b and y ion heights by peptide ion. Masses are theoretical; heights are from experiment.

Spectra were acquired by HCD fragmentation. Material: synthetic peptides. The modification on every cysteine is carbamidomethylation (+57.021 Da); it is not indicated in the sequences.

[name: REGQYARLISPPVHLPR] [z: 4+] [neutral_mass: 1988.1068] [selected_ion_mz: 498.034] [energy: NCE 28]
# MZ;Rel. Int.;ion
587.820;100.0;b10^2+
522.315;54.0;y4
734.407;52.1;b13^2+
261.661;43.7;y4^2+
385.256;28.1;y3
535.627;24.3;b14^3+
272.172;14.6;y2
408.248;10.5;y7^2+
621.383;8.9;y5
544.304;8.3;b9^2+
718.436;8.1;y6
392.216;6.7;b10^3+
573.321;5.5;b15^3+
424.567;3.4;b11^3+
487.762;3.3;b8^2+
175.119;3.0;y1
451.764;2.5;y8^2+
431.220;2.3;b7^2+
456.918;2.0;b12^3+
636.346;1.7;b11^2+
359.722;1.6;y6^2+
471.231;1.5;b4
611.676;1.1;y16^3+
564.848;1.0;y10^2+
634.294;0.8;b5
684.873;0.8;b12^2+
815.489;0.7;y7
508.306;0.7;y9^2+
802.936;0.7;b14^2+
363.205;0.7;b9^3+
568.662;0.6;y15^3+
489.940;0.6;b13^3+
605.672;0.5;b16^3+
852.489;0.5;y15^2+
317.651;0.4;b5^2+
286.151;0.3;b2
193.132;0.2;y3^2+

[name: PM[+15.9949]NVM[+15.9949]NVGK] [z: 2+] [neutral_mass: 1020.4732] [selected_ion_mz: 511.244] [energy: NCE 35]
# MZ;Rel. Int.;ion
204.134;100.0;y2
147.113;92.7;y1
924.428;52.4;y8
777.392;45.5;y7
245.095;44.6;b2
458.207;33.0;b4
719.285;25.3;b6
564.281;23.2;y5

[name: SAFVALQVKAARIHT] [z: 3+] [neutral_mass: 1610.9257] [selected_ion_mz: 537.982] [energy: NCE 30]
# MZ;Rel. Int.;ion
604.367;100.0;y11^2+
653.901;71.5;y12^2+
727.436;71.5;y13^2+
159.076;24.1;b2
306.145;21.9;b3
568.849;20.3;y10^2+
668.384;14.4;y6
796.479;10.9;y7
895.547;7.5;y8
512.307;7.2;y9^2+
762.954;5.9;y14^2+
120.066;5.9;y1
597.347;4.0;y5
257.124;3.6;y2
448.277;2.5;y8^2+
405.213;2.5;b4
1023.606;2.5;y9
526.310;2.1;y4
370.208;1.5;y3
398.743;1.4;y7^2+
1136.690;1.1;y10
476.250;1.0;b5
746.941;0.9;b14^2+
1207.727;0.5;y11
129.066;0.4;y2^2+

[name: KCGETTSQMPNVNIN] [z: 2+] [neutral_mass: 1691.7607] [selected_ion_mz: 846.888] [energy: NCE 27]
# MZ;Rel. Int.;ion
1023.423;100.0;b9
780.861;53.0;b14^2+
670.352;44.4;y6
892.383;29.9;b8
724.319;25.3;b13^2+
246.145;22.9;y2
667.297;19.1;b12^2+
1333.588;18.2;b12
133.061;16.3;y1
617.763;15.7;b11^2+
801.392;13.9;y7
475.197;11.8;b4
1447.630;11.4;b13
764.324;10.9;b7
360.188;8.8;y3

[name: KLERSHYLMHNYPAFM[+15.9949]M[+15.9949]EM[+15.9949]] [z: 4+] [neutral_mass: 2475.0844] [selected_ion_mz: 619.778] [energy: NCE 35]
# MZ;Rel. Int.;ion
166.053;100.0;y1
470.575;27.9;b11^3+
705.359;25.6;b11^2+
648.338;21.8;b10^2+
870.936;20.3;b14^2+
786.891;17.6;b12^2+
579.808;16.9;b9^2+
524.930;16.6;b12^3+
580.959;16.2;b14^3+
514.288;12.4;b8^2+
944.470;9.7;b15^2+
432.561;8.2;b10^3+
1158.609;5.3;b9
457.746;4.7;b7^2+
557.280;4.4;b13^3+
442.131;4.3;y3
835.417;3.2;b13^2+
376.214;3.1;b6^2+
629.982;3.1;b15^3+
1027.568;2.5;b8
751.421;2.0;b6
904.325;2.0;y7
242.186;1.9;b2
783.337;1.9;y18^3+
589.167;1.8;y4
914.484;1.7;b7

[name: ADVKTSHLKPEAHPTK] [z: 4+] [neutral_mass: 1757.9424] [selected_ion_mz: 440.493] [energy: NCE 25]
# MZ;Rel. Int.;ion
524.967;100.0;y14^3+
603.828;73.0;b11^2+
345.213;61.3;y3
472.253;56.7;b13^3+
491.944;56.0;y13^3+
563.309;46.9;y15^3+
277.158;44.9;y5^2+
449.246;37.1;y12^3+
390.206;36.3;y7^2+
187.071;35.7;b2
673.365;26.9;y12^2+
779.405;24.4;y7
454.253;18.0;y8^2+
370.190;15.6;b7^2+
147.113;15.6;y1
490.780;15.6;b9^2+
510.795;15.0;y9^2+
173.110;13.2;y3^2+
707.875;12.4;b13^2+
426.732;11.3;b8^2+
538.286;11.2;b15^3+
739.373;7.6;b7
340.866;6.8;y9^3+
639.346;6.7;b12^2+
737.412;6.5;y13^2+
386.552;6.2;y10^3+
415.563;5.8;y11^3+
248.160;5.4;y2
482.272;4.9;y4
258.145;3.4;b5^2+
286.140;3.0;b3
241.640;2.7;y4^2+

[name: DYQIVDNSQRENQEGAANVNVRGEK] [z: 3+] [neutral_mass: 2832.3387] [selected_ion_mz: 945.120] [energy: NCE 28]
# MZ;Rel. Int.;ion
1157.560;100.0;y21^2+
407.156;71.4;b3
1108.026;58.3;y20^2+
1214.102;37.9;y22^2+
1050.512;31.1;y19^2+
520.240;29.6;b4
1114.596;19.4;y11
915.501;17.4;y8
279.098;15.7;b2
993.491;15.0;y18^2+
986.538;12.1;y9
949.975;10.1;y17^2+
557.802;9.4;y11^2+
619.309;8.1;b5
801.458;7.9;y7
1278.131;7.9;y23^2+
702.389;7.7;y6
743.374;5.5;y14^2+
1243.639;5.4;y12
489.278;5.2;y4
885.946;4.9;y16^2+
860.382;4.4;b14^2+
1057.575;4.4;y10
147.113;4.4;y1
493.773;3.9;y9^2+
795.861;2.8;b13^2+